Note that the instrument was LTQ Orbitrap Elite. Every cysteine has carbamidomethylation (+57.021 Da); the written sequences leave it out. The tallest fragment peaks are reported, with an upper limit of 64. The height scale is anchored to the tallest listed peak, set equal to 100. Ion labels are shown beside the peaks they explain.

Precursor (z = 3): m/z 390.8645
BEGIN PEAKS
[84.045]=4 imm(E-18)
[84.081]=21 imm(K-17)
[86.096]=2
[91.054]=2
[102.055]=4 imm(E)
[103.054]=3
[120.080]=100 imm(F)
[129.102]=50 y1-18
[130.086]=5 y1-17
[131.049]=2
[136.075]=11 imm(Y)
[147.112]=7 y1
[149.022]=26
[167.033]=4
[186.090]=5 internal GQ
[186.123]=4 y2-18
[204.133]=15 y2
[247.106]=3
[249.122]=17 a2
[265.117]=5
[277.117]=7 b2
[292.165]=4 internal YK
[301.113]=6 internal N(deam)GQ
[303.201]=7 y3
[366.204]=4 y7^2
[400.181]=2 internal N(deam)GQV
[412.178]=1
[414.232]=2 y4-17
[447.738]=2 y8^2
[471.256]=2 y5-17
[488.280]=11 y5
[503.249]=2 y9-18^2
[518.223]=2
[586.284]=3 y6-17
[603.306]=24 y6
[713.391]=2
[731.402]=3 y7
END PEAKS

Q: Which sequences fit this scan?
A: FEYKN(deam)GQVGK - 0.98

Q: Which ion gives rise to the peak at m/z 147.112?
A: The identity of the m/z 147.112 peak is y1: the last residue (K), charge 1+.